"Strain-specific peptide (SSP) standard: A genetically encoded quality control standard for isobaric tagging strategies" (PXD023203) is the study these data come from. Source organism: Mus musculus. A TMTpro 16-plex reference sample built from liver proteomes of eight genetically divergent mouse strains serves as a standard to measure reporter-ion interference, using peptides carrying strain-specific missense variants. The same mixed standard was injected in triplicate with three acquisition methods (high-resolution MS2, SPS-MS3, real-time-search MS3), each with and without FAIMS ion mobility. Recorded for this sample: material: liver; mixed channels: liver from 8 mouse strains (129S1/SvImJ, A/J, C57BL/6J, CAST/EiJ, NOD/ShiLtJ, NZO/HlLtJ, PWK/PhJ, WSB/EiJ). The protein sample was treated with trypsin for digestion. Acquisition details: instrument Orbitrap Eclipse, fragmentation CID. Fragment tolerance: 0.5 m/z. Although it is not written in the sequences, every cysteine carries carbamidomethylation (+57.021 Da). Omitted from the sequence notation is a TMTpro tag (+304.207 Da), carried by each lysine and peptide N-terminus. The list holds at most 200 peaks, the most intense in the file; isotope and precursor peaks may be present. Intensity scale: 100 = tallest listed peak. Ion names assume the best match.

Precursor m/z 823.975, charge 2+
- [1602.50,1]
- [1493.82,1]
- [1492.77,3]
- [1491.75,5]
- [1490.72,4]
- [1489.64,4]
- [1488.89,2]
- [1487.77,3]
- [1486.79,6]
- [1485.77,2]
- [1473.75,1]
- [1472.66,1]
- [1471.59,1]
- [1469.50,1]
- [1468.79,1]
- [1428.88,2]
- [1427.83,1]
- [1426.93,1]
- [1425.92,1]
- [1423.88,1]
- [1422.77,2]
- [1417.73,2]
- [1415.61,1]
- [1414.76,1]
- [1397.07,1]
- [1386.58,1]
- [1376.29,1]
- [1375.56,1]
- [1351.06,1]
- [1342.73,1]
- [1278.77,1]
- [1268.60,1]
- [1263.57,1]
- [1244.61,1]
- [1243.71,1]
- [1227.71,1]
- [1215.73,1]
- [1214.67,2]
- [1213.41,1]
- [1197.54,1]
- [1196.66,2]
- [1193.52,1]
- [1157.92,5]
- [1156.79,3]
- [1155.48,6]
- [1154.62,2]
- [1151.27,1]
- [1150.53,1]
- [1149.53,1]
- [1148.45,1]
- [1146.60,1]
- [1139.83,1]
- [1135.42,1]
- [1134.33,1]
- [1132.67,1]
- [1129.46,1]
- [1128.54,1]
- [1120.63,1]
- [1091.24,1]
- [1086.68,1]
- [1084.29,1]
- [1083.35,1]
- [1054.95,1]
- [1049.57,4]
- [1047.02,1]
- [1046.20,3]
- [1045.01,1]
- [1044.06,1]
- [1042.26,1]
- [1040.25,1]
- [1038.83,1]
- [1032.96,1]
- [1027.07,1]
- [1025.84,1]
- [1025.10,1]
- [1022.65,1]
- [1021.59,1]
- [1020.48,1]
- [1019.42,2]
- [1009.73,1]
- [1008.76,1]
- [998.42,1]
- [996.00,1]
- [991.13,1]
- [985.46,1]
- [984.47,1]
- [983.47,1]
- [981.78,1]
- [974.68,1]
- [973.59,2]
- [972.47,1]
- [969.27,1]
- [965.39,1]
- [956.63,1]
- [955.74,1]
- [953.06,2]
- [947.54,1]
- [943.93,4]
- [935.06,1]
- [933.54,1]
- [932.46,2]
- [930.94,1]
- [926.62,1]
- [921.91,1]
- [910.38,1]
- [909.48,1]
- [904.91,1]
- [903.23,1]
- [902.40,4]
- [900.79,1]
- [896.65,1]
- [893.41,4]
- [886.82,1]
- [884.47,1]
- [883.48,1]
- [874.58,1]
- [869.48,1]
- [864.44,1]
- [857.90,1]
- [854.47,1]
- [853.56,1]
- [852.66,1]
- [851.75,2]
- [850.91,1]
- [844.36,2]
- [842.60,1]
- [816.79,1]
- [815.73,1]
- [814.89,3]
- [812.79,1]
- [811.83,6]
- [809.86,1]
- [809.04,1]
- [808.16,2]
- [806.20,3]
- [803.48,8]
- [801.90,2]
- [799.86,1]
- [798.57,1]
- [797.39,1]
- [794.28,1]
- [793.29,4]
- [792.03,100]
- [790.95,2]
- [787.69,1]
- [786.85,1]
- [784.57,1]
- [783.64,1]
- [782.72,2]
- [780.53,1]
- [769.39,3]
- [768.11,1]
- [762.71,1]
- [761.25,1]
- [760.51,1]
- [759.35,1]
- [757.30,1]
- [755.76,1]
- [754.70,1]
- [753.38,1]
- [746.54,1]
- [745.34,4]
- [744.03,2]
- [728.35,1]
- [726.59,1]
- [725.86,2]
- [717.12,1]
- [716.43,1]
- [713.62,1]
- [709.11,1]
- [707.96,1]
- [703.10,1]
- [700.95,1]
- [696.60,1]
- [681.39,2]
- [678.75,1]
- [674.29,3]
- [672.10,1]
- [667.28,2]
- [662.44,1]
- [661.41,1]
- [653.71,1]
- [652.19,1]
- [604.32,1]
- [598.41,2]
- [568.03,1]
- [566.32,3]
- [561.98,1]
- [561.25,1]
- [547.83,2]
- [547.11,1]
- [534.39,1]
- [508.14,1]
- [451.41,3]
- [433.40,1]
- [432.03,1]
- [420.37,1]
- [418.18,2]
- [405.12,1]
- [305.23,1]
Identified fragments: 451.41 is y1, 745.34 is y3, 844.36 is y4, 973.59 is y5, 674.29 is b3, 803.48 is b4, 902.40 is b5, 1049.57 is b6, 814.89 is p-H2O^2, 903.23 is b5+i, 974.68 is y5+i
ID: QQLEVFM(ox)K, 90%
Molecular formula: C62[13C]14H125N13[15N]4O20S; Calculated monoisotopic mass: 1645.9359 Da; Explained intensity: 10%